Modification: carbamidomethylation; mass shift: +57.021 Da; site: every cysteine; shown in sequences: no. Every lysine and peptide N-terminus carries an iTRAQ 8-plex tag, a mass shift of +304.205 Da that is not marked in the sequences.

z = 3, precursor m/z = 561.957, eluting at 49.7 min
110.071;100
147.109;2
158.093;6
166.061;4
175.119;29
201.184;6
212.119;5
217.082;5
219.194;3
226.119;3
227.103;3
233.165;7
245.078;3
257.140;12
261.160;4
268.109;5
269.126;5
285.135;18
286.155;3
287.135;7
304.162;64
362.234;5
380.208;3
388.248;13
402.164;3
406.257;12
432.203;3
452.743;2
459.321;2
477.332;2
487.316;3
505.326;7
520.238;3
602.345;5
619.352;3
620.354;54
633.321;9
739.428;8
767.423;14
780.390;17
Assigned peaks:
y1+ 175.119
y2+ 304.162
y4+ 520.238
y5+ 633.321
y6+ 780.390
b1+ 406.257
b2+ 505.326
b3+ 620.354
b4+ 767.423
b5++ 452.743
y1-NH3+ 158.093
y2-H2O+ 286.155
y2-NH3+ 287.135
y3-NH3+ 402.164
b2-H2O+ 487.316
b3-H2O+ 602.345
a2+ 477.332
a4+ 739.428
internal TD 217.082
internal FL-CO 233.165
internal DE 245.078
internal FH-CO 257.140
internal FL 261.160
internal FH 285.135
internal FHF 432.203
imm H 110.071
Match: TVDFHFLTDER, 0.99
Molecular formula: C69[13C]7H114N19[15N]O23
Monoisotopic mass: 1682.8571 Da
Share of listed intensity explained: 86%
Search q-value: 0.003

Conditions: This sample is of Rattus rattus origin. Conditions of this sample: material: INS-1E insulinoma cells; strain: INS-1E. Enzymatic digestion was performed using trypsin. The instrument in this experiment was LTQ Orbitrap Velos; ions were fragmented by HCD.